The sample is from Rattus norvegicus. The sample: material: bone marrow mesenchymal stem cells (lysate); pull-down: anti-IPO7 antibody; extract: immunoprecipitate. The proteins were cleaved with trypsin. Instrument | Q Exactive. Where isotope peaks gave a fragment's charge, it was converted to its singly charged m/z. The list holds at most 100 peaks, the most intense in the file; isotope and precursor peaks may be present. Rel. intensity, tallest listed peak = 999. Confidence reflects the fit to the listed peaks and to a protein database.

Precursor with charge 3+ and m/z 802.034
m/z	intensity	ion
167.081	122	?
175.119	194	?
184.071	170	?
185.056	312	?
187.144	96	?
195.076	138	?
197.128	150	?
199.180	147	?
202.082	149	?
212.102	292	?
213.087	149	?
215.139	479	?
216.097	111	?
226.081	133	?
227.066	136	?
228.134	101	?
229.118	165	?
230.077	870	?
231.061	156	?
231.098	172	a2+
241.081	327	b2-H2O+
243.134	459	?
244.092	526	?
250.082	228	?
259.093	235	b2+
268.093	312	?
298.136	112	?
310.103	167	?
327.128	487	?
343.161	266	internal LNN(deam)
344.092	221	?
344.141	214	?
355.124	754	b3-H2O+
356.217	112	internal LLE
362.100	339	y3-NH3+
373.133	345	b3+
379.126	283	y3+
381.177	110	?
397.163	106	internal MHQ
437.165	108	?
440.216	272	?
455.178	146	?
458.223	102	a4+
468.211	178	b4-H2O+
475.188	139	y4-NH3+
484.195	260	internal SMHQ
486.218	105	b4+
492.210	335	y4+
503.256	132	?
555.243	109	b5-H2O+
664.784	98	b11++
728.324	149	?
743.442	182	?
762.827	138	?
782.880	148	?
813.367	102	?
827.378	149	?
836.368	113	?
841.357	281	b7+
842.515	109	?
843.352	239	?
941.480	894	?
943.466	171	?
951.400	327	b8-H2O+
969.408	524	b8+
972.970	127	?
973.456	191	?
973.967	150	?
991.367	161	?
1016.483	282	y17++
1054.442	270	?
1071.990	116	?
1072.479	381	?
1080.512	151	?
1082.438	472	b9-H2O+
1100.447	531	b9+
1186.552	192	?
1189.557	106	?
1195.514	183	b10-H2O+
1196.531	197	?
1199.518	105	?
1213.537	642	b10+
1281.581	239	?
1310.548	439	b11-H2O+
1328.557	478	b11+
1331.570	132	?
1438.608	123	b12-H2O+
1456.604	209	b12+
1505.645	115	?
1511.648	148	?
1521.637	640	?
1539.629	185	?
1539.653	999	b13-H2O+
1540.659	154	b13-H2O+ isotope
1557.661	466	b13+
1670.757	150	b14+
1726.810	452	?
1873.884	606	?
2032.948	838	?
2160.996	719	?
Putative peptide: EENLSMHQMLDQTLLELNN(deam)M, strong, 85%; or EENLSMHQMLDQTLLELN(deam)NM, very weak, 15%
Same sequence; the site is what is uncertain.
Modified residues: deamidation on N19
Calculated monoisotopic mass: 2403.0756 Da
Bond coverage: 13 of 19
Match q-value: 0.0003
Source protein: Tropomyosin 1 (Tpm1, F7FIS4)
Location: 307-326
Taxon: Rattus norvegicus
Neutral mass: 2403.080 Da